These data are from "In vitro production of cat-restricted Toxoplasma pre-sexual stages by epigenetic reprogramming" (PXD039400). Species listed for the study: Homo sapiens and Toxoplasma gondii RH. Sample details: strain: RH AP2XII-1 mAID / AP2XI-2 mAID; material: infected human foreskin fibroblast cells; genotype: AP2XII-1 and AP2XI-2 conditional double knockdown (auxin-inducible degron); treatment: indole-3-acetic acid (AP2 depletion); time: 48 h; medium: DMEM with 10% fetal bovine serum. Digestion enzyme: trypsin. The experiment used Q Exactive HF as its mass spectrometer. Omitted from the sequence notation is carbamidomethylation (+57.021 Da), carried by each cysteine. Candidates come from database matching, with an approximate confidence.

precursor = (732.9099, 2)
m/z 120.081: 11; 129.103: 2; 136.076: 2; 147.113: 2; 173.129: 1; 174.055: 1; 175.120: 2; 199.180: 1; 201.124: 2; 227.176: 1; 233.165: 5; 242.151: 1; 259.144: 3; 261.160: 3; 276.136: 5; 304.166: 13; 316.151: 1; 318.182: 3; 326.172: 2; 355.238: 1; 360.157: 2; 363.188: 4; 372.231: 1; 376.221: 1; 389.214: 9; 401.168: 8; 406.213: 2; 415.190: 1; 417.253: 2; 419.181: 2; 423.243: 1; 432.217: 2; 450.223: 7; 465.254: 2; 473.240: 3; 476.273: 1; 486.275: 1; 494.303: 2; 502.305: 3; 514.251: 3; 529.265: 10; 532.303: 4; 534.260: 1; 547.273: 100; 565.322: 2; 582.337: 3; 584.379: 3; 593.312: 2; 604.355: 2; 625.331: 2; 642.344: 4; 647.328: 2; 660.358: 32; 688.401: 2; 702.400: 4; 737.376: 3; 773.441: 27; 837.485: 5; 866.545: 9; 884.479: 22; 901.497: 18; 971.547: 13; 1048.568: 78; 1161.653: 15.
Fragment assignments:
ion	m/z
y1	147.113
y3	363.188
y4	450.223
y5	547.273
y6	660.358
y7	773.441
y8	901.497
y9	1048.568
y10	1161.653
b3	304.166
b4	417.253
y5-H2O	529.265
y6-H2O	642.344
y8-NH3	884.479
a2	129.103
internal LL-CO	199.180
internal LL	227.176
internal FI-CO	233.165
internal QL	242.151
internal FI	261.160
internal FQ	276.136
internal GFI	318.182
internal QLL	355.238
internal PSTD	401.168
internal GFIF	465.254
internal IFQL	502.305
Imm-F	120.081
Likeliest peptide: VGFIFQLLPSTDK
Chance of being right: 99%
Alternatives: n/a
Mods: none; Theoretical neutral mass: 1463.8024 Da; Cleavages seen: 9 of 12; Observed mass: 1463.805 Da